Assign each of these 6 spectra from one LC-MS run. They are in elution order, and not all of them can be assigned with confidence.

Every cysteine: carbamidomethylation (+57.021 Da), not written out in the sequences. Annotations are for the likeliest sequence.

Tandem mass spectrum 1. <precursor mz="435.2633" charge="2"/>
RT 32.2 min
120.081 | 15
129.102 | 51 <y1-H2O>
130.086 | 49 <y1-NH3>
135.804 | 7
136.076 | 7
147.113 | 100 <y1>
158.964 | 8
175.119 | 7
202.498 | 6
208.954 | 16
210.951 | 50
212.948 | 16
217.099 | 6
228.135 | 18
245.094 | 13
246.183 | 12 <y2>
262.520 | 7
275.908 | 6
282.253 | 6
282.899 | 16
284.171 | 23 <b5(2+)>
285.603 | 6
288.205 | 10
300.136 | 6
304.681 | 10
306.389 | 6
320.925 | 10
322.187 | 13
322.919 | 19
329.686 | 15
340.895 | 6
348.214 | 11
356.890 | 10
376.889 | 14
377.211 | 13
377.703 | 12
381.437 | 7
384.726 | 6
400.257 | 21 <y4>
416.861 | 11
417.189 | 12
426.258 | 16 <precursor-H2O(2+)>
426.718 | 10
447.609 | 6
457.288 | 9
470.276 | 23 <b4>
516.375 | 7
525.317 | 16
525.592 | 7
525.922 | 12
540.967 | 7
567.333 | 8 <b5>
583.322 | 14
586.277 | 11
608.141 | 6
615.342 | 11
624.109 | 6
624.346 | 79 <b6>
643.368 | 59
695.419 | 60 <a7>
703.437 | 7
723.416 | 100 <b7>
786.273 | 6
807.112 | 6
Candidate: ARELPGVK
How sure: 35%
Not ruled out: another sequence or form (confidence 65%)
Measured neutral mass: 868.512 Da

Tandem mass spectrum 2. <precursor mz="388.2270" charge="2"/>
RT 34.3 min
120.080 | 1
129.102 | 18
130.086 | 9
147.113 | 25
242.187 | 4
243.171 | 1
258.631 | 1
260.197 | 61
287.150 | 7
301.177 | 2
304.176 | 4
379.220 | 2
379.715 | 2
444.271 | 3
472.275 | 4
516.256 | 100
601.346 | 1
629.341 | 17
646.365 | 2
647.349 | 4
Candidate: unknown
Measured neutral mass: 774.439 Da

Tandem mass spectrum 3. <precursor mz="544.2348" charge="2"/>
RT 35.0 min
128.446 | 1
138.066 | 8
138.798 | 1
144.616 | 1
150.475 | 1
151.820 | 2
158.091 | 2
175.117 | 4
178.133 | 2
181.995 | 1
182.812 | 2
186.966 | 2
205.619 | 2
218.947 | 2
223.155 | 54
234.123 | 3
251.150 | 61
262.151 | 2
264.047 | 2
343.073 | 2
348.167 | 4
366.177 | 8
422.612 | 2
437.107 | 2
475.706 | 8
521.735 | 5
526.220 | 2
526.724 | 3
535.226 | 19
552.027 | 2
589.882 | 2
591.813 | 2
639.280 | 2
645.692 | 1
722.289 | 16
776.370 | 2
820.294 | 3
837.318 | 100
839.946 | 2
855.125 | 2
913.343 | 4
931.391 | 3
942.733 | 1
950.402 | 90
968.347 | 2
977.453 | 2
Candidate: no confident match
Measured neutral mass: 1086.455 Da

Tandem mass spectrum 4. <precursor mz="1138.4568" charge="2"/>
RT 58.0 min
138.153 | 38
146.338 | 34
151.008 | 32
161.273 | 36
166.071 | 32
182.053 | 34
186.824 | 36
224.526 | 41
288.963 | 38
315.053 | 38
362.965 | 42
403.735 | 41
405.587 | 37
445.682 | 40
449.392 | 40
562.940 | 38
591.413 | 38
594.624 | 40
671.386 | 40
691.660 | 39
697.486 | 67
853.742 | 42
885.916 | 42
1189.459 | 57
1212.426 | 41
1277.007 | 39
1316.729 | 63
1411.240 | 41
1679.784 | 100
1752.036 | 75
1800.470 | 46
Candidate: unknown
Measured neutral mass: 2274.899 Da

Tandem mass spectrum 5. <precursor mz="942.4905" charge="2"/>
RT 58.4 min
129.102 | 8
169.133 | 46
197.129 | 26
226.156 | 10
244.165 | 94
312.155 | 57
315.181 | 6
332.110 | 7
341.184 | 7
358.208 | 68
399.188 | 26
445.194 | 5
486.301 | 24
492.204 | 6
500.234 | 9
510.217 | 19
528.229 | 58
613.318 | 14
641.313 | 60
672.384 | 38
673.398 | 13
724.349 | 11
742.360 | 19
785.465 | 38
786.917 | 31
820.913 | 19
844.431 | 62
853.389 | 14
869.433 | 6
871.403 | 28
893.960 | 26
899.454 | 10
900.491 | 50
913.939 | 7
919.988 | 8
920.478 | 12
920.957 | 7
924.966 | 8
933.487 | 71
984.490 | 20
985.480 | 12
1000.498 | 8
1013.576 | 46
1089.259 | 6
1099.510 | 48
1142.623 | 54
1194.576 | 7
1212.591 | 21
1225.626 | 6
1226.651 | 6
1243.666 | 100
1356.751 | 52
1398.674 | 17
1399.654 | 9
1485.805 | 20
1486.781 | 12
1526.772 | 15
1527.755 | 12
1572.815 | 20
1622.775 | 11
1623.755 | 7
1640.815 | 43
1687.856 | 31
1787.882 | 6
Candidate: unknown
Measured neutral mass: 1882.966 Da

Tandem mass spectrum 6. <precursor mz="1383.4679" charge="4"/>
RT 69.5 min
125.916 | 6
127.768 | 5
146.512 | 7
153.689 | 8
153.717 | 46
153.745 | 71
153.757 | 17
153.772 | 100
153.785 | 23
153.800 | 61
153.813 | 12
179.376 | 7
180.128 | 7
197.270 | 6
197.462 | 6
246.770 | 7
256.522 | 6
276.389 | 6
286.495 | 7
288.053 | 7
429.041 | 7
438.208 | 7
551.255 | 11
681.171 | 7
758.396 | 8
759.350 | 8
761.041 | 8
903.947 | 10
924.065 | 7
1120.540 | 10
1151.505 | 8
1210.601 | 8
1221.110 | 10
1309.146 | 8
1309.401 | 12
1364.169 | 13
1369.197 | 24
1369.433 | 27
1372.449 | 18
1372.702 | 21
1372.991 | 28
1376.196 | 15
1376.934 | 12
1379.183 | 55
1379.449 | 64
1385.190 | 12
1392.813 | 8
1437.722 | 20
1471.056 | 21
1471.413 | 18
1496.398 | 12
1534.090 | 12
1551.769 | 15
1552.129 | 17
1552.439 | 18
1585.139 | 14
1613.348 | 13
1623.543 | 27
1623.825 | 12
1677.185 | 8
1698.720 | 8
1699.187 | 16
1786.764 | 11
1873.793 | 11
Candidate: unassigned
Measured neutral mass: 5529.842 Da

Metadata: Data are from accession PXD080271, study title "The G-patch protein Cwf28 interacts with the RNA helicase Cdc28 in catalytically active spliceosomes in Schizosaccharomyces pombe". The sample analysed here came from Schizosaccharomyces pombe. Tandem affinity purification of Cwf28-TAP complexes; DTT reduction, iodoacetamide alkylation, overnight trypsin digestion, C18 microtip cleanup; nanoLC C18 60-min gradient on Orbitrap Elite, DDA Top15 HCD; technical duplicates; MaxQuant iBAQ. Enzymatic digestion was performed using trypsin. Fragment spectra were generated by HCD and measured on LTQ Orbitrap Elite.